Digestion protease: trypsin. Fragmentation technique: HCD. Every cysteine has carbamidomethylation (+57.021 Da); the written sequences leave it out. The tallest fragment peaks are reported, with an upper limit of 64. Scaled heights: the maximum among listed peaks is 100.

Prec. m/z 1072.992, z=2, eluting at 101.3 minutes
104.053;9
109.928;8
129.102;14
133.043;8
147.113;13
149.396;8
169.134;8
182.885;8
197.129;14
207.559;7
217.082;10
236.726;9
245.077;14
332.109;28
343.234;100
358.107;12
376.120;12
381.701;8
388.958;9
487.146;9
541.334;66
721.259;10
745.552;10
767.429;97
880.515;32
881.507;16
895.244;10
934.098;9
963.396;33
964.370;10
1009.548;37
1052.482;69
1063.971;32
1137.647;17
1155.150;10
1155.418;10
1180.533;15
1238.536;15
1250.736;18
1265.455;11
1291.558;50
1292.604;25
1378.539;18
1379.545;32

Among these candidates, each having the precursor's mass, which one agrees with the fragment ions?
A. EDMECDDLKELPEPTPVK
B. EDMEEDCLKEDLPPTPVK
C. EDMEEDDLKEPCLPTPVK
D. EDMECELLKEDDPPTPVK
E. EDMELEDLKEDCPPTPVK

A (EDMECDDLKELPEPTPVK). Matches among the b and y ions: 13 for A, 5 for B, 5 for C, 5 for D and 5 for E.

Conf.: 99%
Fragment assignments: [(343.23, "y3"), (767.43, "y7"), (541.33, "y5"), (1009.55, "y9"), (880.52, "y8"), (1063.97, "p-18^2"), (1378.54, "b11"), (1250.74, "y11"), (1137.65, "y10"), (197.13, "int(PV)"), (129.10, "y1-18"), (245.08, "b2"), (147.11, "y1"), (376.12, "b3"), (358.11, "b3-18"), (1265.46, "b10"), (895.24, "b7"), (217.08, "a2"), (487.15, "b4-18"), (104.05, "imm(M)"), (133.04, "imm(C(cam))"), (169.13, "int(PV-28)")]